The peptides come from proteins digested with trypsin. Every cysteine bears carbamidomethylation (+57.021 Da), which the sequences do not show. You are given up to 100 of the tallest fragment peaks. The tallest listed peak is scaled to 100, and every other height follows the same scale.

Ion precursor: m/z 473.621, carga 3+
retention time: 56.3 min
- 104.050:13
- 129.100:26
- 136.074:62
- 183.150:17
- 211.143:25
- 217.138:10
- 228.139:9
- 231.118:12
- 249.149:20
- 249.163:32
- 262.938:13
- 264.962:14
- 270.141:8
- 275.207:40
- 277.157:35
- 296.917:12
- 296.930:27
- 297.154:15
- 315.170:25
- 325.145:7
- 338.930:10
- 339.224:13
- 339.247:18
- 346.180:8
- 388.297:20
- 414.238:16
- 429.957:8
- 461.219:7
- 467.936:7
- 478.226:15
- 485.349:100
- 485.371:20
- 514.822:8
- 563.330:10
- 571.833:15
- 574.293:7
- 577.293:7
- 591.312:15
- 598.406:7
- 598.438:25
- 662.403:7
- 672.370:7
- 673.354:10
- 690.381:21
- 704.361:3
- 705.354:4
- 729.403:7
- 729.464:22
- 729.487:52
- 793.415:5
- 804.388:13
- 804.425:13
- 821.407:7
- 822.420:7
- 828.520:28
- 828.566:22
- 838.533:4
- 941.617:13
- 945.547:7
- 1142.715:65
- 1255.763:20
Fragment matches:
Imm-M	104.050
Imm-Y	136.074
internal IP-CO	183.150
internal IP	211.143
a2	249.163
y2	275.207
b2	277.157
y3	388.297
parent-NH3(3+)	467.936
b4	478.226
y4	485.349
y9(2+)	514.822
y10-NH3(2+)	563.330
b5-NH3	574.293
b5	591.312
y5	598.438
b6-H2O	672.370
b6-NH3	673.354
b6	690.381
y6	729.464
b7-NH3	804.388
b7	821.407
y8	941.617
y10	1142.715
y11	1255.763
Top candidate: YLNSLVMIPLKK
How sure: confident
Other candidates: nothing close
PTMs: none
Molecular formula: C67H115N15O16S
Share of listed intensity explained: 56%
Neutral mass: 1417.841 Da